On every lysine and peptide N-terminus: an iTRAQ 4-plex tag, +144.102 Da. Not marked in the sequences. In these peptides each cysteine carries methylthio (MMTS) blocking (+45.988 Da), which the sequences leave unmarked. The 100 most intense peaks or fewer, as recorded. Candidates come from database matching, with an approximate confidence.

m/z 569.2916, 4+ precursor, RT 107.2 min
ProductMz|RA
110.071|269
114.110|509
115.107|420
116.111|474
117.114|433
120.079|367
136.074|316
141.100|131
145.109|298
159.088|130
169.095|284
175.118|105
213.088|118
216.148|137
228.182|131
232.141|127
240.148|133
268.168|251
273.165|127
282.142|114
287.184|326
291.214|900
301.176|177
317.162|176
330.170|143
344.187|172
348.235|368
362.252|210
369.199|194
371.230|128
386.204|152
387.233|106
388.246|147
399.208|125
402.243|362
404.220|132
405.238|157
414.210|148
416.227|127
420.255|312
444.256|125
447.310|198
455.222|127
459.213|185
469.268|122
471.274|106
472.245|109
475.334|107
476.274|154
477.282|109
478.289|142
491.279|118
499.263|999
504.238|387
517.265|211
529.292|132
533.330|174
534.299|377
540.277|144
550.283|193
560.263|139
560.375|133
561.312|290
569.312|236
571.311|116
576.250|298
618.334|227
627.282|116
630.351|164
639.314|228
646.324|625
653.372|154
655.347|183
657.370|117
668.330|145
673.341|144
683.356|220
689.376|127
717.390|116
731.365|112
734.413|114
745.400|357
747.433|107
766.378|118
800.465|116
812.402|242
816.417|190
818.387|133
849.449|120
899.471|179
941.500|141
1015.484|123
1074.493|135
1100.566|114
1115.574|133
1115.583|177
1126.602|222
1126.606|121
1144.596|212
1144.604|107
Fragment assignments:
- y1, 291.214
- y2, 420.255
- y3, 534.299
- y5, 734.413
- b1, 216.148
- b2, 287.184
- b4, 499.263
- b5, 646.324
- b6, 745.400
- y2-H2O, 402.243
- y3-NH3, 517.265
- y4-NH3, 630.351
- y5-NH3, 717.390
- y6-NH3²⁺, 416.227
- a5, 618.334
- immonium F, 120.079
- whole tag, 145.109
- reporter, 114.110
- reporter, 115.107
- reporter, 116.111
- reporter, 117.114
Peptide: AAPDFVAPAVMPDNSINEK
How sure: firm, 99%
Modified residues: only the fixed ones
Elemental formula: C95[13C]6H160N24[15N]2O31S
Mass error: -10.2 ppm
Intensity explained: 38%
From protein: Thioredoxin peroxidase (DN052_02080, A0A2W1KHJ0)
Protein positions: 8-26
Taxon: Acidithiobacillus ferrooxidans
Measured neutral mass: 2273.137 Da
Stretches of unproven order: P3-D4, A7-N14, S15-I16

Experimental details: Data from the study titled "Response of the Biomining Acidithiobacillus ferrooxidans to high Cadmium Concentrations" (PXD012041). The biological source of the sample is Acidithiobacillus ferrooxidans ATCC 53993. The protein sample was treated with trypsin for digestion. The experiment used TripleTOF 5600 as its mass spectrometer.